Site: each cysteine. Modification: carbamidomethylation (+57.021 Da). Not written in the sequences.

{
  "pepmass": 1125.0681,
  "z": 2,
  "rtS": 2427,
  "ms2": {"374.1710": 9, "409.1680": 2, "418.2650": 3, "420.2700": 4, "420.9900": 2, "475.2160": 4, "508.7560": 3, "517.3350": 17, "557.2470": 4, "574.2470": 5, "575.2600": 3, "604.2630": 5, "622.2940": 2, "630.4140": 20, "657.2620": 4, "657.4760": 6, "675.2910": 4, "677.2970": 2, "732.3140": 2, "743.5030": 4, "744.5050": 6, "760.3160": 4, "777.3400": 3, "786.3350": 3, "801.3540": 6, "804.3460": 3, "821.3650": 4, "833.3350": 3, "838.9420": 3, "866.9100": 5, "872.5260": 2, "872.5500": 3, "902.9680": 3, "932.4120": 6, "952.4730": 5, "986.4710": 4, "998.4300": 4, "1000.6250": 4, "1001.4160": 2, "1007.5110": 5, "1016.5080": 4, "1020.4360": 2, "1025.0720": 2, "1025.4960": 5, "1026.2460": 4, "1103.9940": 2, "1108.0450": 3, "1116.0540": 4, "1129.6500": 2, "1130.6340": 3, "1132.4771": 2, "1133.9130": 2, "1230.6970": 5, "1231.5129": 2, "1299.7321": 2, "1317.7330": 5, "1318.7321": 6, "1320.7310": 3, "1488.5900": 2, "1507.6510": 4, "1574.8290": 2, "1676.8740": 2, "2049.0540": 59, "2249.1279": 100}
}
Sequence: EAPEFTEQSTEQEILVTGIK - 99%
Modifications: none; Calculated mass: 2248.1111 Da; Error: +4.7 ppm; Explained intensity: 70%; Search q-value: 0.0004; Taxon: Chlamydomonas reinhardtii; Residues the ladder does not order: E1-A2, P3-F5, E11-Q12, T17-K20
Ions assigned:
m/z 2249.13: prec
m/z 2049.05: y18
m/z 630.41: y6
m/z 517.34: y5
m/z 374.17: int(PEF)
m/z 932.41: b8
m/z 1318.73: y12 isotope
m/z 1230.70: y11
m/z 1317.73: y12
m/z 574.25: b5
m/z 604.26: int(PEFTE)
m/z 1016.51: y18-NH3^2+
m/z 1116.05: prec-H2O^2+
m/z 475.22: int(PEFT)
m/z 675.29: b6
m/z 743.50: y7
m/z 418.27: y4
m/z 804.35: b7
m/z 786.34: b7-H2O
m/z 872.55: y8
m/z 902.97: y16-H2O^2+
m/z 1299.73: y12-H2O
m/z 1574.83: y14
m/z 409.17: b4-H2O
m/z 1129.65: y10
m/z 1231.51: b11-H2O
m/z 1001.42: b9-H2O
m/z 1488.59: b13-H2O

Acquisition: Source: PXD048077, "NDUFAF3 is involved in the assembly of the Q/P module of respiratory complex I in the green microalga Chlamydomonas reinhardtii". Species of origin: Chlamydomonas reinhardtii. Sample details: material: purified mitochondria; extract: immunoprecipitation eluate. Proteins were subjected to digestion with trypsin. MS/MS acquired on Q Exactive.